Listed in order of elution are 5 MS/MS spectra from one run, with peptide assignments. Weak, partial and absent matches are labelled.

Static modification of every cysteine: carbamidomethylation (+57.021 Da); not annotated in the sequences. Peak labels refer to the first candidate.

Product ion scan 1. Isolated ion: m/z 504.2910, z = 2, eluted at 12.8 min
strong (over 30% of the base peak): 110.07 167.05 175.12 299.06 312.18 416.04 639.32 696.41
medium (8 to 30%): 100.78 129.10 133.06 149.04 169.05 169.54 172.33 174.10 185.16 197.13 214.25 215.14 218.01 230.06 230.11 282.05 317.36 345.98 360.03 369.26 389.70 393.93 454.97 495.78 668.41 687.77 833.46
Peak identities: y1 +R 175.12; y2 +H 312.18; y5 +PTE 639.32; b3 +LVR 369.26; b6 +PTE 696.41; b7 +H 833.46; y6-NH3²⁺ 389.70; a2 185.16; a6 668.41; precursor-NH3²⁺ 495.78; imm H 110.07
Call: LVRPTEHR
Reliability: 0.30
Other possibilities: none of these (0.70)
Precursor neutral mass: 1006.567 Da

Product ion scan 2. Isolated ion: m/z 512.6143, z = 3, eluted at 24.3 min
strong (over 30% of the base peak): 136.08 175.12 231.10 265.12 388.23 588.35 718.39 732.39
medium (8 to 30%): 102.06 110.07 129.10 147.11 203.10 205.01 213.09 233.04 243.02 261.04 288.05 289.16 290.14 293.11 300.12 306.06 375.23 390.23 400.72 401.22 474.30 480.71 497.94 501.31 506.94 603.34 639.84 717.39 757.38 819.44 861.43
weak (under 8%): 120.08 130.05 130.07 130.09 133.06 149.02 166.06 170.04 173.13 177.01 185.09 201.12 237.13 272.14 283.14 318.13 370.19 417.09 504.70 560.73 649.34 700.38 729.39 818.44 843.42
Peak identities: y1 +R 175.12; y6²⁺ 390.23; y10²⁺ 639.84; b6 757.38; y4-H2O²⁺ 289.16; y5-NH3 649.34; b6-H2O²⁺ 370.19; a6 729.39; precursor-NH3³⁺ 506.94; imm E 102.06; imm Y 136.08
Call: TRLEQEIATYRR
Reliability: 0.45
Other possibilities: none of these (0.55)
Precursor neutral mass: 1534.821 Da

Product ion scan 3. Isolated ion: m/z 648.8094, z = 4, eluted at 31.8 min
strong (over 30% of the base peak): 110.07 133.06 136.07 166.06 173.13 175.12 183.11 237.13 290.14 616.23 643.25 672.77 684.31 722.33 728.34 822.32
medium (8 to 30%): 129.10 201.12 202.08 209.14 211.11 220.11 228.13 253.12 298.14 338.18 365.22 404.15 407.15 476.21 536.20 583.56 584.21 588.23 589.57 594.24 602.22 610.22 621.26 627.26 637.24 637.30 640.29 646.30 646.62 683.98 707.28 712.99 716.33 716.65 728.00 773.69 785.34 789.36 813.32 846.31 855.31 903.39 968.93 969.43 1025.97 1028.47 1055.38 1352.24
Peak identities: none
Call: unidentified
Precursor neutral mass: 2591.208 Da

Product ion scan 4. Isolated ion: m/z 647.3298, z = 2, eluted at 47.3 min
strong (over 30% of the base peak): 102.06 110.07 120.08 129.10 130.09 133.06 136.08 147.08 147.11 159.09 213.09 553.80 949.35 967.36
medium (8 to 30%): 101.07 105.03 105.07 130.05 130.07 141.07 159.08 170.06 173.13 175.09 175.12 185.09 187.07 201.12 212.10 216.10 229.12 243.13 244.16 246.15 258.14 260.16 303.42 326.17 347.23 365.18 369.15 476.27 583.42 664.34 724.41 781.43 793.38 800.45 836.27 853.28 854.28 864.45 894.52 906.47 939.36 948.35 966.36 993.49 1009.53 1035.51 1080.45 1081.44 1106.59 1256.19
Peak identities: none
Call: unassigned
Precursor neutral mass: 1292.645 Da

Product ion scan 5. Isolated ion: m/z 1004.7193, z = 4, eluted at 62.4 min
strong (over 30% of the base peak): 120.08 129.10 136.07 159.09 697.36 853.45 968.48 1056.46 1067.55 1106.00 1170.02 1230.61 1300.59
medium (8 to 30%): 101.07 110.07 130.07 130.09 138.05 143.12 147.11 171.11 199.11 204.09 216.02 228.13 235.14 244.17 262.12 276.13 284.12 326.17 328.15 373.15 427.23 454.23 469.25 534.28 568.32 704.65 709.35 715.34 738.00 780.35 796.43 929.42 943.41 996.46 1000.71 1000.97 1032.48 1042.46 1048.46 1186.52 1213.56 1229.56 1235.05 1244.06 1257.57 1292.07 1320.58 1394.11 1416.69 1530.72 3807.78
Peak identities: none
Call: no peptide assigned
Precursor neutral mass: 4014.848 Da

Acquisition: The study covers Homo sapiens and Mycobacterium tuberculosis H37Rv. Experimental condition: material: exhaled breath condensate; extract: total protein, trypsin digest. Digestion: trypsin. The data come from Q Exactive HF-X.